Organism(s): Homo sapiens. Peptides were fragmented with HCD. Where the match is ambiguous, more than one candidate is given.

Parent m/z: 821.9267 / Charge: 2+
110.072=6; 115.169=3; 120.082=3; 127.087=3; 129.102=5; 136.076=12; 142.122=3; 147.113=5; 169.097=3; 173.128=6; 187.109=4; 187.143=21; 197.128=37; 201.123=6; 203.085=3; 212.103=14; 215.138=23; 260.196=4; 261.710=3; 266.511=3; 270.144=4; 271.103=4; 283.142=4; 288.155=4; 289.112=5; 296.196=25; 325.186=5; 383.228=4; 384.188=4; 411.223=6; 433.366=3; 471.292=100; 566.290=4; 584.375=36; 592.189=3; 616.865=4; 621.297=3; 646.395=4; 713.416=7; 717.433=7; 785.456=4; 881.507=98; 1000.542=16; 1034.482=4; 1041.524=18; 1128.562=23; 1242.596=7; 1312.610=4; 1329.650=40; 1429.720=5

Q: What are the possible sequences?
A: ITVSNSC[+57.0215]PAELPNIK
Reliability: 0.99

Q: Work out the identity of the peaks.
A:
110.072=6 none; 115.169=3 none; 120.082=3 none; 127.087=3 none; 129.102=5 y1-H2O; 136.076=12 none; 142.122=3 none; 147.113=5 y1; 169.097=3 int. PA; 173.128=6 int. TV-CO; 187.109=4 int. VS; 187.143=21 a2; 197.128=37 b2-H2O; 201.123=6 int. TV; 203.085=3 none; 212.103=14 int. PN; 215.138=23 b2; 260.196=4 y2; 261.710=3 none; 266.511=3 none; 270.144=4 int. TVS-H2O; 271.103=4 int. SNS-H2O; 283.142=4 none; 288.155=4 int. TVS; 289.112=5 int. SNS; 296.196=25 b3-H2O; 325.186=5 int. LPN; 383.228=4 b4-H2O; 384.188=4 none; 411.223=6 int. PAEL; 433.366=3 none; 471.292=100 y4; 566.290=4 none; 584.375=36 y5; 592.189=3 none; 616.865=4 none; 621.297=3 none; 646.395=4 none; 713.416=7 y6; 717.433=7 none; 785.456=4 none; 881.507=98 y8; 1000.542=16 none; 1034.482=4 none; 1041.524=18 y9; 1128.562=23 y10; 1242.596=7 y11; 1312.610=4 y12-NH3; 1329.650=40 y12; 1429.720=5 none